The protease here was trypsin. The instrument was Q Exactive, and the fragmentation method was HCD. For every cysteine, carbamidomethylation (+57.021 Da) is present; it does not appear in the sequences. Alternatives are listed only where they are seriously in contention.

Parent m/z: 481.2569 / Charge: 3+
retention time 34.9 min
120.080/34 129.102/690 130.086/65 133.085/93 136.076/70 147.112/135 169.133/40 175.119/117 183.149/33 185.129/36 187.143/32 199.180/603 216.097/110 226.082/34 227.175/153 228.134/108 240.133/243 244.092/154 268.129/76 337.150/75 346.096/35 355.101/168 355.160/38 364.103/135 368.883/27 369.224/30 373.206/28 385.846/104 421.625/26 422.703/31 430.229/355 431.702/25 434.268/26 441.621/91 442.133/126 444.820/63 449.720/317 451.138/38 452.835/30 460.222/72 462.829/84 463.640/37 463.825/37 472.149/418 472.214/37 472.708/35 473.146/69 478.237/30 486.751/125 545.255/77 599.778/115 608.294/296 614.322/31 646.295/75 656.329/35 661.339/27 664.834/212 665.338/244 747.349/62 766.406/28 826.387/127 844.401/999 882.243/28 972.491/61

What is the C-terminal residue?
That is lysine (K).

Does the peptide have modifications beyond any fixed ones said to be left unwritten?
Negative.

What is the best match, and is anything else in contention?
1. ILNEKPTTDGPEK, 0.99

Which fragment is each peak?
147.11: y1
373.21: y3
430.23: y4
545.26: y5
646.30: y6
747.35: y7
844.40: y8
422.70: y8++
972.49: y9
486.75: y9++
608.29: y11++
664.83: y12++
227.18: b2
129.10: y1-H2O
130.09: y1-NH3
826.39: y8-H2O
478.24: y9-NH3++
599.78: y11-NH3++
656.33: y12-NH3++
199.18: a2
216.10: internal-NE-CO
226.08: internal-NE-H2O
228.13: internal-LN
244.09: internal-NE
665.34: y12++ 13C

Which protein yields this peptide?
STE20-like serine/threonine-protein kinase (Slk, O54988), residues 380 to 392.

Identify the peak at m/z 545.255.
The signal at m/z 545.255 is annotated y5: the last 5 residues (DGPEK), charge 1+.

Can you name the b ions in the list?
b2.